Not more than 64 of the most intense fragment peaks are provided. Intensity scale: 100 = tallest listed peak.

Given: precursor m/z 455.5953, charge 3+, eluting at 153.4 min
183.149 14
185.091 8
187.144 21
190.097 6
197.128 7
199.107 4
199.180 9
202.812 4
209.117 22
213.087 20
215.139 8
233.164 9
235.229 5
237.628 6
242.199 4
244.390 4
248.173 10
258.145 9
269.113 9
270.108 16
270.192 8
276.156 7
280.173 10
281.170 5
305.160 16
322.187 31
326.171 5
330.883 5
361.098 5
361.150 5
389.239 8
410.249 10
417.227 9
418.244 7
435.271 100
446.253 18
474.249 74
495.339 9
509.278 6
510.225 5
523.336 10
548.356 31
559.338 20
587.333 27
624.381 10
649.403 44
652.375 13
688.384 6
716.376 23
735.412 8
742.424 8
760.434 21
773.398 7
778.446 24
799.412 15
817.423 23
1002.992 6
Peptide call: RIM(+15.99)GLETILFR (near certain, 99%)
Mods: oxidation on M3
Elemental formula: C61H105N17O16S
Error: -0.4 ppm
Explained intensity: 72%
Protein: Dihydroorotase (pyrC, Q8KDK5)
Residues whose order the peaks leave open: R1-I2, F10-R11
Ion assignments: int(TI-CO) 187.144 | int(TI-H2O) 197.128 | b3++ 209.117 | int(TI) 215.139 | b4++ 237.628 | a2+ 242.199 | b2+ 270.192 | y2-NH3+ 305.160 | y2+ 322.187 | b4-CH4SO+ 410.249 | b3+ 417.227 | y3-NH3+ 418.244 | y3+ 435.271 | a4+ 446.253 | b4+ 474.249 | b5-CH4SO+ 523.336 | y4+ 548.356 | a5+ 559.338 | b5+ 587.333 | y5+ 649.403 | b6-CH4SO+ 652.375 | a6+ 688.384 | b6+ 716.376 | y6-H2O+ 760.434 | y6+ 778.446 | b7-H2O+ 799.412 | b7+ 817.423

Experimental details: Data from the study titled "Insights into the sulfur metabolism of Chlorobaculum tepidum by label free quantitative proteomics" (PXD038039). Organism: Chlorobaculum tepidum TLS. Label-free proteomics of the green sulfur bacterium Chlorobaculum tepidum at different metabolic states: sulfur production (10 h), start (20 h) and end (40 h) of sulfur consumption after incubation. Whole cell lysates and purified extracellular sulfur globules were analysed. Sample conditions: material: whole cell lysate; time: 20 hours post incubation. Cleavage enzyme: trypsin. Note that fragmentation was by HCD.